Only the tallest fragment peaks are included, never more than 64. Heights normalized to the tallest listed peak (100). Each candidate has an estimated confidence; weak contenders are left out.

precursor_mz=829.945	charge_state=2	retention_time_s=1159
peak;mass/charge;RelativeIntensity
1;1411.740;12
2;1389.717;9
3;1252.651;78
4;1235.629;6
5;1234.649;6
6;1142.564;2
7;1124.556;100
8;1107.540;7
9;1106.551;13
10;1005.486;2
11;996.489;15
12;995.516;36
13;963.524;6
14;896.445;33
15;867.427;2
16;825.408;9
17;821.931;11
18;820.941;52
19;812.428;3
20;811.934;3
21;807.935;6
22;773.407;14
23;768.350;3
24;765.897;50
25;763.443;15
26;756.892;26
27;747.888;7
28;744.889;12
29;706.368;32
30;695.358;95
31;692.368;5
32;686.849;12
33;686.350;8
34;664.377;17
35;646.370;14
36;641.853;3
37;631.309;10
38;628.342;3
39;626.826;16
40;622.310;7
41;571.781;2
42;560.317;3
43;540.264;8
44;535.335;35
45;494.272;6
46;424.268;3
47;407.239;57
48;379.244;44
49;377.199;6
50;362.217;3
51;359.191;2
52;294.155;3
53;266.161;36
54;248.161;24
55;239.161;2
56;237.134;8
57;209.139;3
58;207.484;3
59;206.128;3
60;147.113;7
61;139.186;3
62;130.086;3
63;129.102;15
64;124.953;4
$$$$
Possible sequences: {"LGVHKEVAERYETK": 0.99}
Modifications: none; Molecular formula: C73H119N21O23; Explained intensity: 86%; Backbone bonds with an ion: 13 of 13; Protein: Carbon monoxide dehydrogenase/acetyl-CoA synthase subunit beta (P27989); Protein's organism: Moorella thermoacetica; Neutral mass: 1657.875 Da; Order taken from the database: none
Peak labels:
y9	1124.556
y11²⁺	695.358
y10	1252.651
b4	407.239
precursor-H2O²⁺	820.941
a4	379.244
internal-HK	266.161
y8	995.516
b5	535.335
y7	896.445
b12²⁺	706.368
b13²⁺	756.892
y2	248.161
b6	664.377
y10²⁺	626.826
y1-H2O	129.102
b7	763.443
y13²⁺	773.407
b6-H2O	646.370
y9-H2O	1106.551
b12	1411.740
y12²⁺	744.889
y11-NH3²⁺	686.849
y6	825.408
y11	1389.717
y4	540.264
y11-H2O²⁺	686.350
internal-VH	237.134
b13-H2O²⁺	747.888
y9-NH3	1107.540
y1	147.113
b9	963.524
y3	377.199
y10-NH3	1235.629
internal-VHKE	494.272
y10-H2O	1234.649
b11²⁺	641.853
internal-GVH	294.155
b10²⁺	560.317
internal-VH-CO	209.139
y1-NH3	130.086
y3-H2O	359.191

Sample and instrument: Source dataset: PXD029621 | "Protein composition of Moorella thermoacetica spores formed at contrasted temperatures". Species sampled: Moorella thermoacetica ATCC 39073. The sample: strain: ATCC 39073; material: spores; treatment: sporulation at 55 °C; medium: meat liver agar; extract: total spore protein extract. Digestion was done with trypsin. Instrument: Exactive Plus (fragmentation by HCD).